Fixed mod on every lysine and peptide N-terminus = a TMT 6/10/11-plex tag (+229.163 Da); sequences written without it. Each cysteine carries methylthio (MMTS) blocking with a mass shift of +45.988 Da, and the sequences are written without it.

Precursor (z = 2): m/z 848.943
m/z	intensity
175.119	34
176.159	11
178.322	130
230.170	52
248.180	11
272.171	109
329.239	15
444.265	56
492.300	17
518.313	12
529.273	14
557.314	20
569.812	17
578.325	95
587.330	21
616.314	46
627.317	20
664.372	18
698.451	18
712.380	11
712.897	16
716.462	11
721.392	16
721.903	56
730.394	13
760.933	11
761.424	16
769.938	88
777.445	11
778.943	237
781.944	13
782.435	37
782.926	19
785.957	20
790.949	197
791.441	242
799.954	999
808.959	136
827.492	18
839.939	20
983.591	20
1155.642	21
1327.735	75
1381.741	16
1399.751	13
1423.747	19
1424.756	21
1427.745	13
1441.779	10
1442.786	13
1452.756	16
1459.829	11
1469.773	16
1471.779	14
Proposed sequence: VDGDREKS[Phospho]PR [firm]
PTMs: phosphorylation on S8; Intensity explained: 52%; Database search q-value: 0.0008; From protein: E3 ubiquitin-protein ligase RBBP6 (Rbbp6, P97868); Protein positions: 1046-1055; Order not fixed by the main ion series: G3-D4, R5-S8
Assignments: 175.12 [y1 +R] | 272.17 [y2 +P] | 627.32 [y8++] | 329.24 [b1 +V] | 444.27 [b2 +D] | 616.31 [b4 +GD] | 698.45 [y4-H3PO4] | 827.49 [y5-H3PO4] | 983.59 [y6-H3PO4] | 492.30 [y6-H3PO4++] | 1155.64 [y8-H3PO4] | 578.33 [y8-H3PO4++] | 1327.74 [b8-H3PO4] | 664.37 [b8-H3PO4++] | 712.90 [b9-H3PO4++] | 799.95 [precursor-H3PO4++] | 839.94 [precursor-H2O++] | 230.17 [intact tag]

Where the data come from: Sample species: Mus musculus. The enzyme used for digestion was trypsin. Mass spectrometer: Orbitrap Fusion Lumos.